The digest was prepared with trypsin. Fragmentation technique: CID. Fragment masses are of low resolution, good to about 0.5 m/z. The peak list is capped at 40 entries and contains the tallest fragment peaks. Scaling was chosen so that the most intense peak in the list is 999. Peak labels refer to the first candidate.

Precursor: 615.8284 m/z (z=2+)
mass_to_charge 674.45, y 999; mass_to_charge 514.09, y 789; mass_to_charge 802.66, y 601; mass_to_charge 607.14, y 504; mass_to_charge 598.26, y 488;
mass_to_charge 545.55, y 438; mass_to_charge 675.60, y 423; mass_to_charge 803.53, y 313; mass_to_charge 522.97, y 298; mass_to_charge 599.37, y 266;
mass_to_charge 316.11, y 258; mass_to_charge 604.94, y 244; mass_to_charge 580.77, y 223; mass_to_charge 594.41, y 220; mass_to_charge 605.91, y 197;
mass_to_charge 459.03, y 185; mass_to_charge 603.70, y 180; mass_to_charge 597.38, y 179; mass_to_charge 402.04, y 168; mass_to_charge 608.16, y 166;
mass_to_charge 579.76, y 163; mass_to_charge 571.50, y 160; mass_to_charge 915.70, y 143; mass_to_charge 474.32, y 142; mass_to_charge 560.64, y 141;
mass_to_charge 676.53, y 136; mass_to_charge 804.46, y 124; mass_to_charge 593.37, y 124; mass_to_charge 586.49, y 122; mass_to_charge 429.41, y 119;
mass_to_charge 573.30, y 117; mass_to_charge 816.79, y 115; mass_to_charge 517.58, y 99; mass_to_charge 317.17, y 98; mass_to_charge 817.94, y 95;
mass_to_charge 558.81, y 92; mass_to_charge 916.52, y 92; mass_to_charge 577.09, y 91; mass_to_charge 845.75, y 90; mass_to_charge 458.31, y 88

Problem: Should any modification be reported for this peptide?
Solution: No, none.

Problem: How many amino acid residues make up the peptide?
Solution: The peptide is 10 residues long.

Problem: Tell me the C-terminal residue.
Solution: Residue: arginine (R).

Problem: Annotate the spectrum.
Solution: 474.32 (y3+ +WIR), 545.55 (y4+ +A), 674.45 (y5+ +E), 802.66 (y6+ +K), 402.04 (y6++), 915.70 (y7+ +I), 522.97 (y8++ +E), 316.11 (b3+ +ADE), 429.41 (b4+ +I), 607.14 (parent-H2O++), 675.60 (y5+ 13C), 803.53 (y6+ 13C), 916.52 (y7+ 13C)

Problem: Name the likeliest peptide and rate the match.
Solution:
#1 ADEIKEAWIR (99%)

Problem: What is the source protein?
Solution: Histone-lysine N-methyltransferase E(z) (E(z), P42124), residues 30 to 39.

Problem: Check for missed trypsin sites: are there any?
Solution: Yes, 1: after K5.

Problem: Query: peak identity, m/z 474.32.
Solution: m/z 474.32 is labelled y3+, which refers to the last 3 residues (WIR), charge 1+.

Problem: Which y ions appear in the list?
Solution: y3, y4, y5, y6, y7 and y8.